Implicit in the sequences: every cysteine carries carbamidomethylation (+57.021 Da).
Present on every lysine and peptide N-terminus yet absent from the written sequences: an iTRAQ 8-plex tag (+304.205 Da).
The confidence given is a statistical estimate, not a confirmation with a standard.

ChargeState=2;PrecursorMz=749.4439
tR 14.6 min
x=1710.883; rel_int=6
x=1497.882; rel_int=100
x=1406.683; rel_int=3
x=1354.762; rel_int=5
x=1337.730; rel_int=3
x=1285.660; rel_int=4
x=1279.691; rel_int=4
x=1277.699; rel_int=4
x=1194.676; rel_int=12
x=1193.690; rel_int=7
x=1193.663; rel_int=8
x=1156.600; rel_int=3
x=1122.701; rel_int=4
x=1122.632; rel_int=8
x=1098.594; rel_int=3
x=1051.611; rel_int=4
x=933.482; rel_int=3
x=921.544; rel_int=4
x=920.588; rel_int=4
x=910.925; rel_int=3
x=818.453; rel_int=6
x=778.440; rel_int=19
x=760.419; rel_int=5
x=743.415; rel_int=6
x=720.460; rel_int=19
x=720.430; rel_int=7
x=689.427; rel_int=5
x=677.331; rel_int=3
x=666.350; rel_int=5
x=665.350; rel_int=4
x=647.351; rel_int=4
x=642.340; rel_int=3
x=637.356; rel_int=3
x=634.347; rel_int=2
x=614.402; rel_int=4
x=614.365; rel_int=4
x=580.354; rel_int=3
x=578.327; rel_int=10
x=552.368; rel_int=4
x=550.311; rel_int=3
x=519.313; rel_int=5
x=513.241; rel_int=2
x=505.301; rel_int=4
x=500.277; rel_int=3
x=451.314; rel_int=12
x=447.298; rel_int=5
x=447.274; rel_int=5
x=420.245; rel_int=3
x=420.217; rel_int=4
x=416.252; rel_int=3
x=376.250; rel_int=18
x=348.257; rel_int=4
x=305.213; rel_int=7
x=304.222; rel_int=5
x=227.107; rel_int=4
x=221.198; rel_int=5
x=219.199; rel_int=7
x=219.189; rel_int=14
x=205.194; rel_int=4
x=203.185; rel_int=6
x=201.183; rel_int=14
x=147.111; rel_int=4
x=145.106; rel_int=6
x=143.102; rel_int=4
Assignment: AAMSLPATK
Certainty: high
Mods: only the fixed ones | Theoretical neutral mass: 1496.8846 Da | Share of listed intensity explained: 48% | Backbone bonds with an ion: 7 of 8 | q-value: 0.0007
Fragment ions: precursor (1497.88); y4 (720.46); b5 (778.44); b1 (376.25); y1 (451.31); b3 (578.33); y8 (1122.63); tag ion (305.21); b5-H2O (760.42); a1 (348.26); b4-H2O (647.35); b4 (665.35); y2 (552.37); y7 (1051.61); y6 (920.59)

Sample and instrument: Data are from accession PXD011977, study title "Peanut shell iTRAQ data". The sample derives from Arachis hypogaea. Conditions of this sample: run type: fraction series; material: shell; extract: high-pH reversed-phase peptide fraction; itraq channels: mixed treatment conditions. Proteins were digested with trypsin. Instrument | TripleTOF 5600.